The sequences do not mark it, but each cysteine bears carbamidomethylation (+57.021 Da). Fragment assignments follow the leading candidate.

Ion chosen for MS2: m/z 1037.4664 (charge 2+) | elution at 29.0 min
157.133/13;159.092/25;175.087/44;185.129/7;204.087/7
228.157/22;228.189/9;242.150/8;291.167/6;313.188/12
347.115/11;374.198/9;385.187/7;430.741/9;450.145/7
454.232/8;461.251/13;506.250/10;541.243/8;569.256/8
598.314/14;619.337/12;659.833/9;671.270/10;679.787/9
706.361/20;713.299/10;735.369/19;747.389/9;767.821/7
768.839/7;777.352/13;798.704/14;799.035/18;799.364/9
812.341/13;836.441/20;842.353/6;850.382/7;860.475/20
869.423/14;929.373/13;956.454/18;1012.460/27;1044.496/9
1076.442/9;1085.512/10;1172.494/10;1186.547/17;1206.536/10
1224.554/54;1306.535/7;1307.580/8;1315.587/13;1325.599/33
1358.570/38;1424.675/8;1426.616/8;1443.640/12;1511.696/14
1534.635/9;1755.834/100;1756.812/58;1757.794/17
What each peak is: 159.092 [imm(W)], 385.187 [b3-H2O], 450.145 [SW(ox)C internal], 461.251 [y4], 598.314 [y5], 735.369 [y6], 850.382 [b7], 1206.536 [b10-H2O], 1224.554 [b10], 1307.580 [y11-H2O], 1325.599 [y11], 1424.675 [y12], 1511.696 [y13]
Peptide matches: {"ISW(ox)CSVTPNYDHHGAWK": "70%", "something unlisted": "30%"}
Measured neutral mass: 2072.918 Da

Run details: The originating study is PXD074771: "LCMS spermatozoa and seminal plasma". Taxonomy: Equus caballus. Recorded for this sample: material: seminal plasma. Peptides were produced with trypsin as the protease. Instrument = Q Exactive HF; fragmentation = HCD.